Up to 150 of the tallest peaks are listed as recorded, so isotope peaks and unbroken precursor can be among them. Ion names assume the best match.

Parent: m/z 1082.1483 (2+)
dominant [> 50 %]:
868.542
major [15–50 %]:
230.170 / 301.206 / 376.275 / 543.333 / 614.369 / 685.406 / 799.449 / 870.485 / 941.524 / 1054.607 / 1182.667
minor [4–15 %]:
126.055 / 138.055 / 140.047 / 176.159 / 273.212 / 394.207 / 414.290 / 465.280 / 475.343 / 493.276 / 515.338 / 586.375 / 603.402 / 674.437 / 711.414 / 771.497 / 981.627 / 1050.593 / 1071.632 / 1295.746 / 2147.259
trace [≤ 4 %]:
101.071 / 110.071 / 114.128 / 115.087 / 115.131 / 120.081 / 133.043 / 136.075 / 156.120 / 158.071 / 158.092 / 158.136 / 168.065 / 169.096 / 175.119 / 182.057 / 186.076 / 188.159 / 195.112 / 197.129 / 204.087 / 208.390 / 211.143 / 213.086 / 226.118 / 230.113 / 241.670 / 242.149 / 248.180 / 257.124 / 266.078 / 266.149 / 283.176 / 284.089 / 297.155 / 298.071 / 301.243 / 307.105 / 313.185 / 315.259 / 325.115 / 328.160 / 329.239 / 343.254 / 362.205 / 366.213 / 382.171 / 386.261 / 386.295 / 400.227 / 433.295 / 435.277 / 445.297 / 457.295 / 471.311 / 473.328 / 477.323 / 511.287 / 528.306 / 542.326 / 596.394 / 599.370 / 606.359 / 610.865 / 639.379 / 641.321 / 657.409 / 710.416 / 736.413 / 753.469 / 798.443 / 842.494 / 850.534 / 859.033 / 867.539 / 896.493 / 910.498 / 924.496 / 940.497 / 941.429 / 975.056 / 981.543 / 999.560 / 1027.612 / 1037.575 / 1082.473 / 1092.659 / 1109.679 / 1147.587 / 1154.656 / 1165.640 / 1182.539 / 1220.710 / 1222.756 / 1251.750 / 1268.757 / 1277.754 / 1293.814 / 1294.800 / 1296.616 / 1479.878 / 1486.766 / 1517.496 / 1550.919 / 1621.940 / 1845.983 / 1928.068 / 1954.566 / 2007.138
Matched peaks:
376.275 y1
475.343 y2
603.402 y3
674.437 y4
771.497 y5
868.542 y6
981.627 y7
1109.679 y8
1293.814 y10
301.206 b1
414.290 b2
543.333 b3
614.369 b4
685.406 b5
799.449 b6
870.485 b7
941.524 b8
1054.607 b9
1182.667 b10
1295.746 b11
586.375 y3-NH3
657.409 y4-NH3
1092.659 y8-NH3
924.496 b8-NH3
1037.575 b9-NH3
1165.640 b10-NH3
273.212 a1
386.295 a2
515.338 a3
842.494 a7
169.096 internal PA
195.112 internal PP
211.143 internal LP
242.149 internal LQ
257.124 internal AAN
266.149 internal PPA
297.155 internal PAQ
313.185 internal ALQ
328.160 internal AANA
394.207 internal PPAQ
493.276 internal PPAQV
101.071 immonium Q
230.170 intact tag
Sequences that fit:
#1 [TMT6plex]-ALEAANAALQLPPAQVK[TMT6plex] (prob. 99%)
Mods: a TMT 6/10/11-plex tag on the N-terminus and a TMT 6/10/11-plex tag on K17 | Elemental formula: C92[13C]8H169N23[15N]2O27 | Calculated mass: 2162.2829 Da | Error: -0.4 ppm | Intensity explained: 71% | Backbone bonds with an ion: 16 of 16 | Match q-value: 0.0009 | From protein: Uncharacterized protein (NEMVEDRAFT_v1g248749, A8DUP4) | Taxon: Nematostella vectensis | Neutral mass: 2162.282 Da | Order not fixed by the main ion series: none

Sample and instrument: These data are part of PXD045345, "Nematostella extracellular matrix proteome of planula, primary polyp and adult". Sample source (organism): Nematostella vectensis. Sample details: material: decellularized mesoglea (extracellular matrix). The protein sample was treated with trypsin for digestion. Recorded on Q Exactive.